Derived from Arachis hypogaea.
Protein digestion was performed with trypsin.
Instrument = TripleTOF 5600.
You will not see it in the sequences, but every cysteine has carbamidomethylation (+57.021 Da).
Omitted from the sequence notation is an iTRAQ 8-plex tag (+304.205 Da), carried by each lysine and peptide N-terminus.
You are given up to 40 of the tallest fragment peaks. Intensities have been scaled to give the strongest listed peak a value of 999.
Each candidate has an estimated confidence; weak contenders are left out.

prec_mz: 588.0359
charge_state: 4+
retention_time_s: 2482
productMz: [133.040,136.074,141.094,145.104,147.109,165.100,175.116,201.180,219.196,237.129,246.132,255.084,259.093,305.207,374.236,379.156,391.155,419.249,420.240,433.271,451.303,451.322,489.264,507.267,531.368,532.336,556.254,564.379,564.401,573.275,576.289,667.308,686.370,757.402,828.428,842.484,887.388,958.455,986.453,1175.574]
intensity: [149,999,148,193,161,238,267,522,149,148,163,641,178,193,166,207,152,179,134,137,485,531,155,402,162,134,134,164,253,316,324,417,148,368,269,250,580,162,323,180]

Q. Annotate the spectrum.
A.
  136.074 Y immonium
  451.322 y1
  489.264 b2-H2O
  507.267 b2
  564.401 y2
  667.308 b3
  842.484 y4
  887.388 b5
  958.455 a6
  986.453 b6

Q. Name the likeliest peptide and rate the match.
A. SDCYGVFCLTYDLK
Confidence: very strong

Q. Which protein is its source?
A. Malate dehydrogenase [NADP], chloroplastic (Ahy_B09g098555, A0A444XRL1), residues 70 to 83 (not unique: other genes encoding it, 3).